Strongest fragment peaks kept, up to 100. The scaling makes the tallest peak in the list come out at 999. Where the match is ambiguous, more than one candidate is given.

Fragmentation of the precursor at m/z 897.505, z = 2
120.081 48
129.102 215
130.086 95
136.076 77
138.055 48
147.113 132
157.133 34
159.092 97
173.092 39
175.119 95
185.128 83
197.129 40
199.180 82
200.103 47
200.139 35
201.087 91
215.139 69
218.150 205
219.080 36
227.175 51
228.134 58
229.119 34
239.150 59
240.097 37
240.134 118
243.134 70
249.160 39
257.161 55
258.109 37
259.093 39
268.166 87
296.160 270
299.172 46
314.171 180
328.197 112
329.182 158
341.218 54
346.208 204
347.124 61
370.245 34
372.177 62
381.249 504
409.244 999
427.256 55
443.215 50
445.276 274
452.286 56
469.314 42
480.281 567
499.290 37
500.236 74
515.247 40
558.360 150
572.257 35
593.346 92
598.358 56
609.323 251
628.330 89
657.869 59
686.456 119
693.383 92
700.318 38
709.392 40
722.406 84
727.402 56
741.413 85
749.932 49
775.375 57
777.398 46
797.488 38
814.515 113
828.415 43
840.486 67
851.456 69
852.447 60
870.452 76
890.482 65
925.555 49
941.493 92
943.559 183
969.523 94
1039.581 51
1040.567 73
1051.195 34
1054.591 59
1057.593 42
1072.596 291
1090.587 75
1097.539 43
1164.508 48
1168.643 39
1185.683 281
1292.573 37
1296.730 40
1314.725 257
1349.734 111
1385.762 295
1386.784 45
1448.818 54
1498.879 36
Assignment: [Gln->pyro-Glu]-QALLAELEEQKIVQAK
Certainty: 0.99
Elemental formula: C80H136N20O26; Calculated monoisotopic mass: 1792.9935 Da; From protein: Protein MIS12 homolog (MIS12, Q9H081); Protein positions: 136-151; Organism: Homo sapiens; Neutral mass: 1792.995 Da; Stretches of unproven order: Q1-L3
Fragment matches:
129.102	y1-H2O+
130.086	y1-NH3+
147.113	y1+
157.133	AL-CO internal
173.092	AE-CO internal
185.128	AL internal
199.180	LL-CO internal
200.103	QA internal
200.139	y2-H2O+
201.087	AE internal
215.139	EL-CO internal
218.150	y2+
227.175	LL internal
228.134	VQ internal
240.097	EQ-H2O internal
243.134	EL internal
257.161	QK internal
258.109	EQ internal
259.093	EE internal
268.166	a3+
296.160	b3+
299.172	VQA internal
314.171	LAE internal
328.197	y3-H2O+
329.182	y3-NH3+
341.218	IVQ internal
346.208	y3+
370.245	QKI internal
372.177	ELE internal
381.249	a4+
409.244	b4+
427.256	LLAE internal
443.215	AELE internal
445.276	y4+
452.286	a5+
469.314	QKIV internal
480.281	b5+
499.290	EQKI internal
500.236	LEEQ internal
515.247	EEQK internal
558.360	y5+
593.346	y10++
609.323	b6+
657.869	y11++
686.456	y6+
693.383	y12++
722.406	b7+
741.413	y13-NH3++
749.932	y13++
797.488	y7-NH3+
814.515	y7+
851.456	b8+
943.559	y8+
1054.591	y9-H2O+
1072.596	y9+
1185.683	y10+
1314.725	y11+
1349.734	b12+
1385.762	y12+

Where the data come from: Organism(s): Homo sapiens. Sample details: clinical group: histologically normal; time: fetal; material: heart; extract: basic reversed-phase peptide fractionation; method: basic reversed-phase fractionation, LTQ Orbitrap Elite; fraction: 01. Cleavage enzyme: trypsin. The experiment used HCD for fragmentation.